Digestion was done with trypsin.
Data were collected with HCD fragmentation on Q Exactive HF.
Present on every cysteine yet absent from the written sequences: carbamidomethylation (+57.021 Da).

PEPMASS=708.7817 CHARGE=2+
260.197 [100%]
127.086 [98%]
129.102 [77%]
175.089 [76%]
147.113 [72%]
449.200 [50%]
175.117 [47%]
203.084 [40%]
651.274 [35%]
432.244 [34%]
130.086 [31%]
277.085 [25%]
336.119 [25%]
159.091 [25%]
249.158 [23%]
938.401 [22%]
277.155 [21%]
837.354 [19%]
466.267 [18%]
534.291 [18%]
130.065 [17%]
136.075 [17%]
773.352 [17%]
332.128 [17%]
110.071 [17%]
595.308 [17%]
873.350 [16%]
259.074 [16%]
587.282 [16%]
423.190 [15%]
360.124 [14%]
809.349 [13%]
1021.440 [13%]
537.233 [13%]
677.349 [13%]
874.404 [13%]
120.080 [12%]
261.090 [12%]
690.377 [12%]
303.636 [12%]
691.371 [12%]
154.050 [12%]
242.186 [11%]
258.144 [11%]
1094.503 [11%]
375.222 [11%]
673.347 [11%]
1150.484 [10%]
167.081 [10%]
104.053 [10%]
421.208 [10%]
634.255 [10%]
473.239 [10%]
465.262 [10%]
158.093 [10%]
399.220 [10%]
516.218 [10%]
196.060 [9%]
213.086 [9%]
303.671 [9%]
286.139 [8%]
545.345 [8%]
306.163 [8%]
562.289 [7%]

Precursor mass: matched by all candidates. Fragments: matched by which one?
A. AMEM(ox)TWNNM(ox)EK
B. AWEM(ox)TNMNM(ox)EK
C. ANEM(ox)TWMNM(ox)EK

Selected: A, AMEM(ox)TWNNM(ox)EK. Matched b and y ions: 8 for A, 3 for B and 3 for C.

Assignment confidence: 0.99
Fragment assignments: 104.05 imm(M) | 129.10 y1-18 | 130.09 y1-17 | 147.11 y1 | 159.09 imm(W) | 175.09 a2 | 203.08 b2 | 258.14 y2-18 | 332.13 b3 | 423.19 y3 | 516.22 internal TWNN | 537.23 y4 | 587.28 y5-64 | 634.26 y5-17 | 651.27 y5 | 773.35 y6-64 | 837.35 y6 | 874.40 y7-64 | 938.40 y7 | 1021.44 y8-64 | 1150.48 y9-64